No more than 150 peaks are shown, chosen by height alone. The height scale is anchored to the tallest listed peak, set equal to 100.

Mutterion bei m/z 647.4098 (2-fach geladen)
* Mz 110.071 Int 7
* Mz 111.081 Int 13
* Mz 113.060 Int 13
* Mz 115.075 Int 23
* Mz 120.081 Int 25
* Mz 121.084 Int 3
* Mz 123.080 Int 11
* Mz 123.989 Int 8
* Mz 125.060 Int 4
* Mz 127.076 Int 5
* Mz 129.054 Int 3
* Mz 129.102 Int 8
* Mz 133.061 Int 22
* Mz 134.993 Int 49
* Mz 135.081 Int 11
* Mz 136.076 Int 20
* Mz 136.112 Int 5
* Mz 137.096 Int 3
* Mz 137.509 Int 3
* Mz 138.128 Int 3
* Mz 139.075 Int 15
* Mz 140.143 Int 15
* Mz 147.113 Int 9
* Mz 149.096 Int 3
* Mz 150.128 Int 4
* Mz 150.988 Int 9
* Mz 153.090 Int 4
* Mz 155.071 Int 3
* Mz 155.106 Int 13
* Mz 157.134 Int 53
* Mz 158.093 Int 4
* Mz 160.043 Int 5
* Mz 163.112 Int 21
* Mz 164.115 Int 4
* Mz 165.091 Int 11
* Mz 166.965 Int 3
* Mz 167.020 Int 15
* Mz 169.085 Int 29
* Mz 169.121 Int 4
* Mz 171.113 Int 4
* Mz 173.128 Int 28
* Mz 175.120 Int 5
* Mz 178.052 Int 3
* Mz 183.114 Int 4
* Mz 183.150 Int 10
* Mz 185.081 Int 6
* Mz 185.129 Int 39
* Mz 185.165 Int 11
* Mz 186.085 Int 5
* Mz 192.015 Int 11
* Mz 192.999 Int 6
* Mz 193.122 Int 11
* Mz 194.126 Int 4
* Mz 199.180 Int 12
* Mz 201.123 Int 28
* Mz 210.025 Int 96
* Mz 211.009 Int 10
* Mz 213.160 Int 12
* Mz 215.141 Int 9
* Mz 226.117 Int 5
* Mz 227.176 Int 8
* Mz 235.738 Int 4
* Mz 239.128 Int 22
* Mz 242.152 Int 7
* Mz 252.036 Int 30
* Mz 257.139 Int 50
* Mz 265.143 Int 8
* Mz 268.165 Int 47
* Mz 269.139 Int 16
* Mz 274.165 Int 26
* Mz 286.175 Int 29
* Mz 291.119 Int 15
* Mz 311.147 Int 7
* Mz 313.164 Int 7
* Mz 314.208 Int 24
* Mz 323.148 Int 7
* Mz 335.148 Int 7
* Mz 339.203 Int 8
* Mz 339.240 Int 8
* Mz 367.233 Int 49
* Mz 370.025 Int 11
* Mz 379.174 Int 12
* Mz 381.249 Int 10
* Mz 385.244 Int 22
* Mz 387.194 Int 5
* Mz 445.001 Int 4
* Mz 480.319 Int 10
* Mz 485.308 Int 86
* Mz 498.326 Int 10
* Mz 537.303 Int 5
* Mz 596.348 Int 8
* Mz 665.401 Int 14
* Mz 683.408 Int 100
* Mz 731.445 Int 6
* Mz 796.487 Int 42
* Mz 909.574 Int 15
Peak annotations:
ion	m/z
y1	147.113
y4	485.308
y6	683.408
y7	796.487
y8	909.574
b2	185.129
b3	286.175
b4	385.244
b5	498.326
y1-H2O	129.102
y6-H2O	665.401
b3-H2O	268.165
b4-H2O	367.233
b5-H2O	480.319
a2	157.134
int ITV	314.208
int PLQ	339.203
int PTPLQ	537.303
Top candidate: AITVLIPTPLQK
Conf.: 99%
Not ruled out: none found
PTMs: none; Elemental formula: C61H108N14O16; Calculated mass: 1292.8068 Da; Share of listed intensity explained: 38%; Bond coverage: 7 of 11; Measured neutral mass: 1292.805 Da

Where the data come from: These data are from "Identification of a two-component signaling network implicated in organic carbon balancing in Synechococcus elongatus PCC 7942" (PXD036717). Biological source: Synechococcus elongatus PCC 7942 = FACHB-805. Sample conditions: strain: PCC 7942; material: cells; genotype: sucrose export strain (CscB-SPS); extract: streptavidin-enriched biotinylated proteins; comparison: RpaA-APEX2 bait versus parent strain without fusion. Proteins were cut into peptides with trypsin. Instrument = Q Exactive. Fragment m/z values are singly charged equivalents where a charge could be assigned, and as recorded otherwise.